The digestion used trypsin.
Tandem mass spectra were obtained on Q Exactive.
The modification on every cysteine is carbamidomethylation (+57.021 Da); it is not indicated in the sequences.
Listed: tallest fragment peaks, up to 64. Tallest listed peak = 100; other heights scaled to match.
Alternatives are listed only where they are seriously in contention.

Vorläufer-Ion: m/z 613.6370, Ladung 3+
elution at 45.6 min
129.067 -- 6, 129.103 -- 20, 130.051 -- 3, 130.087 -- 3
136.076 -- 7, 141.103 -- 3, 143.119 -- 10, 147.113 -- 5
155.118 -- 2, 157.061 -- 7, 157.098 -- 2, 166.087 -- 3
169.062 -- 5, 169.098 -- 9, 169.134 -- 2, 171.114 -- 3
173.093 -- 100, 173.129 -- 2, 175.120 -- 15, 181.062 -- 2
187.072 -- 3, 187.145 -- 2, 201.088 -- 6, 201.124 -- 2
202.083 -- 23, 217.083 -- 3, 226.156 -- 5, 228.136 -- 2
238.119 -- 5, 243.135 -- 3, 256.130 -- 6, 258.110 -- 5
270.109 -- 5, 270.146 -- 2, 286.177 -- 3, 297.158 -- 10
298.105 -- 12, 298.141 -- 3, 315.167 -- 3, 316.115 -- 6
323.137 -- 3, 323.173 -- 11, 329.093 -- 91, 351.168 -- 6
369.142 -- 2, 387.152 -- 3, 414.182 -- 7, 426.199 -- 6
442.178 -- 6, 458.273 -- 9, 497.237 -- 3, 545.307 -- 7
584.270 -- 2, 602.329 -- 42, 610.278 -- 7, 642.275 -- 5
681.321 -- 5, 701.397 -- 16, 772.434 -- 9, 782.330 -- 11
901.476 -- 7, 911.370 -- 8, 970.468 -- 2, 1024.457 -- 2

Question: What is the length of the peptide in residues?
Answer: Number of residues: 19.

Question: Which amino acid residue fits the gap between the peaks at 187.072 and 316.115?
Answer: Gap of 129.043 observed, consistent with residue mass 129.043 for glutamate (E).

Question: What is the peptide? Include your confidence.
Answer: {"EGEAPASPAQEAVGSPVSR": "99%"}

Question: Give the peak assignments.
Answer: 602.329: y6, 701.397: y7, 175.120: y1, 298.105: b3-H2O, 297.158: internal-PAQ, 772.434: y8, 458.273: y4, 901.476: y9, 545.307: y5, 316.115: b3, 426.199: internal-PAQE, 256.130: internal-PAS, 642.275: b7, 169.062: b2-H2O, 238.119: internal-PAS-H2O, 258.110: internal-GEA, 315.167: internal-AVGS, 497.237: internal-PAQEA, 387.152: b4, 298.141: internal-EAP, 187.072: b2, 228.136: internal-AVG, 369.142: b4-H2O